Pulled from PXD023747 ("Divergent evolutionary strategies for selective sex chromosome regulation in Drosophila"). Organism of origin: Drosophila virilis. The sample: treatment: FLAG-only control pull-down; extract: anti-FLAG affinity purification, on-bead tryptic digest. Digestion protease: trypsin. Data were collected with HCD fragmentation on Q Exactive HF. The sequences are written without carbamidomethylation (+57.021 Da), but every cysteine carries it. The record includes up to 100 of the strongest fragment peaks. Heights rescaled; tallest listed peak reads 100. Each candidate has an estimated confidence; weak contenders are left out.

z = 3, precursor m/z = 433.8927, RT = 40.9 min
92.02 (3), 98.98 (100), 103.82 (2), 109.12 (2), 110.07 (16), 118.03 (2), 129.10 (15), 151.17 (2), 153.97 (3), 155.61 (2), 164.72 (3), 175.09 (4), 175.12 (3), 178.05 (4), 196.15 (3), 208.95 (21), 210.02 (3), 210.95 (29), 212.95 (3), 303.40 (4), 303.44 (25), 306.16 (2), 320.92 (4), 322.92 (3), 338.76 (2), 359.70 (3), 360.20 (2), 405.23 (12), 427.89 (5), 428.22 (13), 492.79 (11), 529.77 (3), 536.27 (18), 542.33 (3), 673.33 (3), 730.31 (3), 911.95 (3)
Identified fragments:
175.12  y1 +R
306.16  y2 +M
405.23  y3 +V
536.27  y4 +M
673.33  y5 +H
529.77  y8²⁺ +KEQ
427.89  precursor-H2O³⁺
428.22  precursor-NH3³⁺
110.07  immonium H
Putative peptide: QLKEQHMVMR [99%]
Mods: none
Formula: C54H94N18O15S2
Calculated monoisotopic mass: 1298.6587 Da
Precursor error: -1.9 ppm
Share of listed intensity explained: 22%
Bonds covered: 6 of 9
Protein: Translocon Sec61/SecY plug domain-containing protein (Dvir\GJ17897, B4M9K3)
Protein positions: 393-402
Order not shown by the fragments: Q1-L2, K3-Q5